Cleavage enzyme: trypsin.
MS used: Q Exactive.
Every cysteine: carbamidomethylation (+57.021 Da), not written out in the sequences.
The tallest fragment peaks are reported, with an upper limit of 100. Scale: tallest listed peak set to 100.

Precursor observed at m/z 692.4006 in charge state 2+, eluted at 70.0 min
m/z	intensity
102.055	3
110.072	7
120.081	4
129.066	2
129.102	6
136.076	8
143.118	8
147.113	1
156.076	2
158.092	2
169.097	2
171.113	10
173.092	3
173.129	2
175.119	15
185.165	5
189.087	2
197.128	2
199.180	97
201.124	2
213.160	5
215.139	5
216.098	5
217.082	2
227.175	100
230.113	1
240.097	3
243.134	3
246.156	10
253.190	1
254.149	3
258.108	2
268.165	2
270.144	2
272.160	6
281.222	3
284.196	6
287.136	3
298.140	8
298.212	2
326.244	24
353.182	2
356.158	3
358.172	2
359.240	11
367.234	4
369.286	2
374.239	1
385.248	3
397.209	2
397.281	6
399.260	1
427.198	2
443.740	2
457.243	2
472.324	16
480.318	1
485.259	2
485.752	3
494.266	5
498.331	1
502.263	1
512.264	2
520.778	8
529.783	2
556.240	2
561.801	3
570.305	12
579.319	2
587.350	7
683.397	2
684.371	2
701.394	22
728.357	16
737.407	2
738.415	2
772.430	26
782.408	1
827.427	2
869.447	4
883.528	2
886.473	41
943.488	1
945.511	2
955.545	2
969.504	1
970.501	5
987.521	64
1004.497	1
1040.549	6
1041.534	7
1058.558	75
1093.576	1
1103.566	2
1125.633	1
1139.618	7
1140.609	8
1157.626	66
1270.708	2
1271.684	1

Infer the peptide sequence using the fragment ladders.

Precursor (2+) at m/z 692.4006: neutral mass 1382.787 Da.

y series, read from the C-terminus, starting from water plus a proton (19.018):
y1 175.119: +156.101 = R
y2 246.156: +71.037 = A
y3 359.240: +113.084 = L/I
y4 472.324: +113.084 = L/I
y5 587.350: +115.026 = D
y6 701.394: +114.044 = N
y7 772.430: +71.036 = A
y8 886.473: +114.043 = N
y9 987.521: +101.048 = T
y10 1058.558: +71.037 = A
y11 1157.626: +99.068 = V
y12 1270.708: +113.082 = L/I
The last y ion falls 113.09 short of MH+, which corresponds to L/I

b ions read from the N-terminal end; the starting point is a proton (1.007):
b2 227.175: +226.168 = a mass that would fit L/I + L/I
b3 326.244: +99.069 = V
b4 397.281: +71.037 = A
b5 498.331: +101.050 = T

The spectrum is assigned to LIVATNANDILAR, calculated mass 1382.788 Da. Telling L from I takes more than these masses.

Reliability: near certain
Matched peaks: 143.118 internal-VA-CO; 158.092 y(1)-NH3; 171.113 internal-VA; 173.092 internal-AT; 175.119 y(1); 185.165 internal-IV-CO; 199.180 a(2); 213.160 internal-IV; 216.098 internal-TN; 227.175 b(2); 246.156 y(2); 254.149 internal-VAT-H2O; 272.160 internal-VAT; 284.196 internal-IVA; 287.136 internal-ATN; 298.212 internal-ILA; 326.244 b(3); 358.172 internal-ATNA; 359.240 y(3); 369.286 a(4); 397.281 b(4); 443.740 y(8)²⁺; 472.324 y(4); 480.318 b(5)-H2O; 485.259 y(9)-H2O²⁺; 485.752 y(9)-NH3²⁺; 494.266 y(9)²⁺; 498.331 b(5); 520.778 y(10)-H2O²⁺; 529.783 y(10)²⁺; 579.319 y(11)²⁺; 587.350 y(5); 684.371 y(6)-NH3; 701.394 y(6); 772.430 y(7); 869.447 y(8)-NH3; 886.473 y(8); 969.504 y(9)-H2O; 970.501 y(9)-NH3; 987.521 y(9); 1040.549 y(10)-H2O; 1041.534 y(10)-NH3; 1058.558 y(10); 1139.618 y(11)-H2O; 1140.609 y(11)-NH3; 1157.626 y(11); 1270.708 y(12)